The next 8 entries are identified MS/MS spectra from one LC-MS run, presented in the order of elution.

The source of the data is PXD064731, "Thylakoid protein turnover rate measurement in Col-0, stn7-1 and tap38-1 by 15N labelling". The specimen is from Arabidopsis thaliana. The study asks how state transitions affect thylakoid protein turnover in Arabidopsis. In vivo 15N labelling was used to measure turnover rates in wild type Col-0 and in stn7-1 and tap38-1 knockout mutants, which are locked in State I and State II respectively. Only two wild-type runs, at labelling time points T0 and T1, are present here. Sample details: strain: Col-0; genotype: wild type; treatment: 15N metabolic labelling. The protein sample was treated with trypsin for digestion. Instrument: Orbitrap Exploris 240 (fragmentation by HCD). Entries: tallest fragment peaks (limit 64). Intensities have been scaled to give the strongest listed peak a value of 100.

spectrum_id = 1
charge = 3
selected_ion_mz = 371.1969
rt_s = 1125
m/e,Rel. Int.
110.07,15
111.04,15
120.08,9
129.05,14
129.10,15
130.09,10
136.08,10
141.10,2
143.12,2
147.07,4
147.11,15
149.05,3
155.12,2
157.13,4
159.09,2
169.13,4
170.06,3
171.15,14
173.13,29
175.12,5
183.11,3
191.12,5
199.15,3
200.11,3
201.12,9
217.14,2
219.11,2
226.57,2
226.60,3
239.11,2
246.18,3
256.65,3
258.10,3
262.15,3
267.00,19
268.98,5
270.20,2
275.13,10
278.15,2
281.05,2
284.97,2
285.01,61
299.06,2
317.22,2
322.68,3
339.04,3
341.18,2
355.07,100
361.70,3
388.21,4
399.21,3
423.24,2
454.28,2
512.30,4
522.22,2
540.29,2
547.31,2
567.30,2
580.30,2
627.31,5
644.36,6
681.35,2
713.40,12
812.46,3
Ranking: {"HHLPSYMVK": "high"}
Assignments: y1 at 147.11, y2 at 246.18, y4 at 540.29, b2 at 275.13, b3 at 388.21, y1-H2O at 129.10, y1-NH3 at 130.09, immonium H at 110.07, immonium Y at 136.08

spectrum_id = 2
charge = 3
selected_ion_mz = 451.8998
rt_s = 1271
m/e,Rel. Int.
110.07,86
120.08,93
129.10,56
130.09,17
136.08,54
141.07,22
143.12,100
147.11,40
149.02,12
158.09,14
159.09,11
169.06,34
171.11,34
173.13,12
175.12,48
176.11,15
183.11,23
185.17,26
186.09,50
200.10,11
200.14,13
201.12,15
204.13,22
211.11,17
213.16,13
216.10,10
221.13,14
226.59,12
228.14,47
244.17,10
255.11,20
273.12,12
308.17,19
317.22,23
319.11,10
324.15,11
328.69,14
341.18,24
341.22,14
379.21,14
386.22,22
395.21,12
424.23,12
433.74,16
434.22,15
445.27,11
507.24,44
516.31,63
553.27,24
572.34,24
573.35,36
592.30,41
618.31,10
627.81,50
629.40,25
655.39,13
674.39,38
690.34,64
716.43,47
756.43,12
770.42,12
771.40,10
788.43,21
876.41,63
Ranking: {"VAGIHWHYNTR": "very high"}
Assignments: y1 at 175.12, y4 at 553.27, y5 at 690.34, y6 at 876.41, y7 2+ at 507.24, y10 2+ at 627.81, b2 at 171.11, b3 at 228.14, b4 at 341.22, y1-NH3 at 158.09, a2 at 143.12, a3 at 200.14, internal GIH at 308.17, internal AGIH at 379.21, immonium H at 110.07, immonium Y at 136.08, immonium W at 159.09
Probable co-eluting peptide: ANSLAQLGK, 2+, precursor 451.26. Ions: y1 at 147.11, b2 at 186.09, y2 at 204.13, b3 at 273.12, y3 at 317.22, y5 at 516.31, y6 at 629.40, y7 at 716.43

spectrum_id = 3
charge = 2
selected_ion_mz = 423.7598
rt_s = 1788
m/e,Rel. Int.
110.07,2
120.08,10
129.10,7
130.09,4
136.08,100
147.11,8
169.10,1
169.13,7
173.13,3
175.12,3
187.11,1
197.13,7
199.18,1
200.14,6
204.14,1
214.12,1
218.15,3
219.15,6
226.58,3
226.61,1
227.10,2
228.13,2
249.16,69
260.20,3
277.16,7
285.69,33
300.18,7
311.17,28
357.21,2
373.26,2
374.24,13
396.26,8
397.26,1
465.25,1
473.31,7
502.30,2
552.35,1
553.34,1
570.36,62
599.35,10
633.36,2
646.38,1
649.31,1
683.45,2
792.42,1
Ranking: {"YLPVNIK": "very high"}
Assignments: y1 at 147.11, y2 at 260.20, y3 at 374.24, y4 at 473.31, y5 at 570.36, y5 2+ at 285.69, y6 at 683.45, b2 at 277.16, y1-H2O at 129.10, y1-NH3 at 130.09, y3-NH3 at 357.21, a2 at 249.16, internal PV-CO at 169.13, internal PV at 197.13, internal NI-CO at 200.14, internal VN at 214.12, internal NI at 228.13, internal PVN at 311.17, immonium Y at 136.08

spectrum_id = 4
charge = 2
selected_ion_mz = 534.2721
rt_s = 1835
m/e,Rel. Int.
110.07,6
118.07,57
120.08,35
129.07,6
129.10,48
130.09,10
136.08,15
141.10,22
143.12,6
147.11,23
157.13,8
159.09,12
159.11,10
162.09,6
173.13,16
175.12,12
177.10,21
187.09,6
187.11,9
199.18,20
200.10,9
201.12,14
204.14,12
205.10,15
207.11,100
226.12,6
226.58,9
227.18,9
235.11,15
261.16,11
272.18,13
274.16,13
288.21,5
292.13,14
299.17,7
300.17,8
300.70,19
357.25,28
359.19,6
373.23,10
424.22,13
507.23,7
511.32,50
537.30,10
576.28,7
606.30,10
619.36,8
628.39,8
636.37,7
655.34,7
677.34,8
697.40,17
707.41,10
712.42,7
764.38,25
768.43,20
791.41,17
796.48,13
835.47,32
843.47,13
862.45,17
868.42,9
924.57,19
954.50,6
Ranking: {"GFVSAVSNMR": "high"}
Assignments: y1 at 175.12, y4 at 507.23, y5 at 606.30, y6 at 677.34, y7 at 764.38, b2 at 205.10, b2-H2O at 187.09, a2 at 177.10, immonium F at 120.08

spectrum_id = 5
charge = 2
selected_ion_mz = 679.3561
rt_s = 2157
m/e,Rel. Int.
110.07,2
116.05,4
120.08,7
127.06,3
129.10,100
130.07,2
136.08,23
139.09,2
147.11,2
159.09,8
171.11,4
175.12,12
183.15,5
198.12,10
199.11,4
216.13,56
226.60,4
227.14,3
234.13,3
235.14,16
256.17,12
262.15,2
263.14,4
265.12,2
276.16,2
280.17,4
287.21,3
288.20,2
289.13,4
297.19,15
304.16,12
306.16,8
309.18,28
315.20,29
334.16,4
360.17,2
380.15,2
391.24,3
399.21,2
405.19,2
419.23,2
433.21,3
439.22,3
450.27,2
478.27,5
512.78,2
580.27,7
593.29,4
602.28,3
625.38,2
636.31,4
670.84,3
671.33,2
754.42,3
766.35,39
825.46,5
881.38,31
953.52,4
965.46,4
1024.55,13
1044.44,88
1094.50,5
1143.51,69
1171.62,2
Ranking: {"WFAQAELIHSR": "high"}
Assignments: y1 at 175.12, y2 at 262.15, y3 at 399.21, y5 at 625.38, y6 at 754.42, y7 at 825.46, y8 at 953.52, y9 at 1024.55, y9 2+ at 512.78, y10 at 1171.62, b2 at 334.16, b3 at 405.19, a2 at 306.16, prec-NH3 2+ at 670.84, immonium H at 110.07, immonium F at 120.08, immonium W at 159.09
Probable co-eluting peptide: VYESYLYYEK, 2+, precursor 678.82. Ions: y1 at 147.11, b2 at 263.14, y2 at 276.16, y3 at 439.22, y4 at 602.28, y7 at 965.46, y8 at 1094.50

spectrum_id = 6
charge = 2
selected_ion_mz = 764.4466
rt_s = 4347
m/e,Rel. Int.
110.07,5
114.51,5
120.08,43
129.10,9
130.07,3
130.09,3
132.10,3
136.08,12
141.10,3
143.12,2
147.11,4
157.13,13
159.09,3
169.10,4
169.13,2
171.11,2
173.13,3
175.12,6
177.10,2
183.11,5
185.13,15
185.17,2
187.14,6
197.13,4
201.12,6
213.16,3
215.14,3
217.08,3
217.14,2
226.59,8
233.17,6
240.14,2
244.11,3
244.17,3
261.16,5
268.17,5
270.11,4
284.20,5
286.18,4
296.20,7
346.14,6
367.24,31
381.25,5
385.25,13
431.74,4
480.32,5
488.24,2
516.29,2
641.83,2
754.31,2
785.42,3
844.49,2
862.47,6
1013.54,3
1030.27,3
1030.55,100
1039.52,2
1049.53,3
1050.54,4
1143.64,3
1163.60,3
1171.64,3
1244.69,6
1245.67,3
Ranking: {"ALVTIPAPAVC(cam)LFR": "high"}
Assignments: y1 at 175.12, y7 at 862.47, y7 2+ at 431.74, y9 at 1030.55, y10 at 1143.64, y11 at 1244.69, b2 at 185.13, b3 at 284.20, b4 at 385.25, y9-NH3 at 1013.54, b4-H2O at 367.24, b5-H2O at 480.32, a2 at 157.13, internal PA-CO at 141.10, internal AV-CO at 143.12, internal PA at 169.10, internal AV at 171.11, internal VT-CO at 173.13, internal VT-H2O at 183.11, internal LV-CO at 185.17, internal TI-CO at 187.14, internal TI-H2O at 197.13, internal VT at 201.12, internal LV at 213.16, internal TI at 215.14, internal LF-CO at 233.17, internal APA at 240.14, internal LF at 261.16, internal PAV at 268.17, immonium F at 120.08

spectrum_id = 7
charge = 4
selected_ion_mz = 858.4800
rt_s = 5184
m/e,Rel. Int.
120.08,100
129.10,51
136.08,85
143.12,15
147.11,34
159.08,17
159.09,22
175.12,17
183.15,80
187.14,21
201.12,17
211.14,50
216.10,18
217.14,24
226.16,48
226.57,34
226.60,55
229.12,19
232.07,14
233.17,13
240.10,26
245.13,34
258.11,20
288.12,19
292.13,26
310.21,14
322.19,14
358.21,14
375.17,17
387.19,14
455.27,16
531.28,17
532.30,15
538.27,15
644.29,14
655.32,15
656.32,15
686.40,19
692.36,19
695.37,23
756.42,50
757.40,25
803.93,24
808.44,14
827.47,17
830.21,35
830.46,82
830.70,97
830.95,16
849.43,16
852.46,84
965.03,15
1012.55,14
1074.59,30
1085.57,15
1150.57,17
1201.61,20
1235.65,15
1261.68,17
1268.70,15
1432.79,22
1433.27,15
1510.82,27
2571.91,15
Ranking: {"LPPFITNLFAFLQPKPPPATIDANAPKPTGEK": "high"}
Assignments: y1 at 147.11, y5 at 531.28, y7 at 756.42, y8 at 827.47, y10 at 1012.55, y16 2+ at 803.93, y17 2+ at 852.46, y19 2+ at 965.03, y31 4+ at 830.21, b2 at 211.14, b4 at 455.27, y1-H2O at 129.10, a2 at 183.15, internal TGE at 288.12, internal PFI at 358.21, immonium F at 120.08, y31 4+ M+1 at 830.46

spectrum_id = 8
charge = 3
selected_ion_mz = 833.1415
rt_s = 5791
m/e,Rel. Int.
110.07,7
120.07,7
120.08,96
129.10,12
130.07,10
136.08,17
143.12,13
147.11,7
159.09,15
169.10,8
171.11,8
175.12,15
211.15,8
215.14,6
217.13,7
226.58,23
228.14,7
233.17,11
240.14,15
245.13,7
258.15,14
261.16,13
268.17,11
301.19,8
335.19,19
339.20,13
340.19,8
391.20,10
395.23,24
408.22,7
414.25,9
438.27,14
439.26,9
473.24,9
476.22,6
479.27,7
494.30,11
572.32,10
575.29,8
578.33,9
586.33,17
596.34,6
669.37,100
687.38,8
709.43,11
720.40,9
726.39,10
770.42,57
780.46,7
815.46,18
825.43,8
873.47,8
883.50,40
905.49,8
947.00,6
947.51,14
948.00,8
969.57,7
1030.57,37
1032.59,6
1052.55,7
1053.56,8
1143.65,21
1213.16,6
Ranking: {"GISMSVAPLGAVSAILFITPSAPAAR": "high"}
Assignments: y1 at 175.12, y4 at 414.25, y6 at 572.32, y7 at 669.37, y7 2+ at 335.19, y8 at 770.42, y9 at 883.50, y10 at 1030.57, y11 at 1143.65, b2 at 171.11, b3 at 258.15, b5 at 476.22, b6 at 575.29, b3-H2O at 240.14, a2 at 143.12, internal AP at 169.10, internal PL at 211.15, internal IT at 215.14, internal GAV at 228.14, internal LF-CO at 233.17, internal LF at 261.16, internal VAP at 268.17, internal APLG at 339.20, internal PLGAV at 438.27, immonium F at 120.08